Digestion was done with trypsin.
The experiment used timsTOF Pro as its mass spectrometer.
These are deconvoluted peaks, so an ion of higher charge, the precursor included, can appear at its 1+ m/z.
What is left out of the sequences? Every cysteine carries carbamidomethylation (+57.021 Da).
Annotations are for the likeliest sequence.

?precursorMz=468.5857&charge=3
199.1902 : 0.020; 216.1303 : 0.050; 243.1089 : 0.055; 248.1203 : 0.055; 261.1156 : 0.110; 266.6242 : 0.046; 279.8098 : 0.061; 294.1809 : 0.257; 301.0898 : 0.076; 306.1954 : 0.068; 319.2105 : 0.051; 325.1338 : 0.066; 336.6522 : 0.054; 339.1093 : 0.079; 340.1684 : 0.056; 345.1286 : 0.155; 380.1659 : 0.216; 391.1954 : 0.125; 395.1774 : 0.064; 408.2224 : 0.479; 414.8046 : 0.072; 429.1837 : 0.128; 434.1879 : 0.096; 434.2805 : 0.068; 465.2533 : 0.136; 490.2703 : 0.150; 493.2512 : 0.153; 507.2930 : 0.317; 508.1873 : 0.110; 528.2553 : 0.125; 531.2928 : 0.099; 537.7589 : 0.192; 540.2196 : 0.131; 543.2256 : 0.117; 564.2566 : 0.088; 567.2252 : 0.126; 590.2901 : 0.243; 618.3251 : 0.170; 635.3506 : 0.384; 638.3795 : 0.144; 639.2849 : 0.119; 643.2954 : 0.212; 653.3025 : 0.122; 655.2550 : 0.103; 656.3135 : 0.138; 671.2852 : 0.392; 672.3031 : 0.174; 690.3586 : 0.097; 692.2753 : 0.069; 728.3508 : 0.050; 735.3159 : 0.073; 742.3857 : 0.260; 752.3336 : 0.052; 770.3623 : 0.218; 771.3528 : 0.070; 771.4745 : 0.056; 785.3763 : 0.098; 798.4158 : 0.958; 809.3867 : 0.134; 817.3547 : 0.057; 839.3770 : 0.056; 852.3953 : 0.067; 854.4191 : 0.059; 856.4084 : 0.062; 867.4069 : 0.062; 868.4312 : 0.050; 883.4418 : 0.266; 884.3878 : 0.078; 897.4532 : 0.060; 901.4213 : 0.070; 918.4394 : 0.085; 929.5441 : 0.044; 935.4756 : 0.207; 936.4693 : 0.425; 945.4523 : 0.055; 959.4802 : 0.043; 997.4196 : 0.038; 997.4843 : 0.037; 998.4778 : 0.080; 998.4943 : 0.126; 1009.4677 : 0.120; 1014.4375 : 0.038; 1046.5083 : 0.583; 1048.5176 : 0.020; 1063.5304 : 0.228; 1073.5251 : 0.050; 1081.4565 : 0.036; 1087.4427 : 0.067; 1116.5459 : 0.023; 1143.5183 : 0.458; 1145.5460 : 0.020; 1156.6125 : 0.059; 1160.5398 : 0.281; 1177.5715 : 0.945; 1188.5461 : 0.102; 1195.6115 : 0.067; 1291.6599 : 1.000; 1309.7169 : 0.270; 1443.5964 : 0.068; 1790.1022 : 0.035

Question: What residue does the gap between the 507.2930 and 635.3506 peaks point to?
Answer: gap=128.0576; residue=glutamine (Q); residue mass=128.0586

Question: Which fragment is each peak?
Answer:
ion	m/z
y2 +FK	294.1809
y3 +N	408.2224
y4 +V	507.2930
y5 +Q	635.3506
y6 +Y	798.4158
y7 +H	935.4756
y8 +Q	1063.5304
y9 +N	1177.5715
b7	897.4532
y3-NH3	391.1954
y4-NH3	490.2703
y5-NH3	618.3251
y7-NH3	918.4394
y8-NH3	1046.5083
y9-NH3	1160.5398
NQH internal	380.1659
LNQH internal	493.2512
HYQV internal	528.2553

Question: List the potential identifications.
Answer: LLNQHYQVNFK
Confidence: confident, 99%
Other contenders: none in contention

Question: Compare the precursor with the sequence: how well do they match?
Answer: The m/z calculates to 468.5859, so the error is -0.3 ppm.

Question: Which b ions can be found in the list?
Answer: b7.

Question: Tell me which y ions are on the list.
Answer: y2, y3, y4, y5, y6, y7, y8 and y9.